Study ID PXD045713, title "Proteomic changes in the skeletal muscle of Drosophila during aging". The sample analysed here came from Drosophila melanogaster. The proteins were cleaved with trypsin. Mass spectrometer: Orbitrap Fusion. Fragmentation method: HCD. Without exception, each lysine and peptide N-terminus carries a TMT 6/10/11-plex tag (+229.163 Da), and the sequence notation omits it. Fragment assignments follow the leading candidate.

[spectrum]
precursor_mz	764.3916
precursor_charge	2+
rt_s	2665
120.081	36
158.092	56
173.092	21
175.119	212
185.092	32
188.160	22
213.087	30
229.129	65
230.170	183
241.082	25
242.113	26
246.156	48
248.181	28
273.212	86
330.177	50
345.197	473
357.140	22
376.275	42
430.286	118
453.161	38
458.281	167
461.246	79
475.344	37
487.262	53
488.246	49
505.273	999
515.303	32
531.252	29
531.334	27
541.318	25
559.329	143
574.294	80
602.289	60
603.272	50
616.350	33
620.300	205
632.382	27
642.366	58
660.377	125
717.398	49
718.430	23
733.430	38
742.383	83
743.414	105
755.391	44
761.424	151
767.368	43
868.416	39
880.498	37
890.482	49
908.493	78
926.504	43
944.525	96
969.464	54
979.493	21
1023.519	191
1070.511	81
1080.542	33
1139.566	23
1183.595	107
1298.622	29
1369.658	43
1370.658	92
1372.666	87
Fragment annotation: 175.119 y1 +R, 246.156 y2 +A, 505.273 y5 +GTT, 620.300 y6 +D, 767.368 y7 +F, 868.416 y8 +T, 969.464 y9 +T, 1070.511 y10 +T, 1183.595 y11 +I, 345.197 b1 +D, 458.281 b2 +I, 559.329 b3 +T, 660.377 b4 +T, 761.424 b5 +T, 908.493 b6 +F, 1023.519 b7 +D, 1080.542 b8 +G, 158.092 y1-NH3, 229.129 y2-NH3, 330.177 y3-NH3, 487.262 y5-H2O, 488.246 y5-NH3, 602.289 y6-H2O, 603.272 y6-NH3, 541.318 b3-H2O, 642.366 b4-H2O, 743.414 b5-H2O, 890.482 b6-H2O, 430.286 a2, 531.334 a3, 632.382 a4, 733.430 a5, 880.498 a6, 755.391 prec-H2O++, 173.092 int. TA, 120.081 imm(F), 230.170 whole tag
Top hit: DITTTFDGTTAR
Estimated probability: 90%
Lower-ranked matches: -
Mods: only the fixed ones | Molecular formula: C62[13C]4H107N16[15N]O24 | Mass error: -6.1 ppm | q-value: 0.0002 | Measured neutral mass: 1526.769 Da | Order not shown by the fragments: none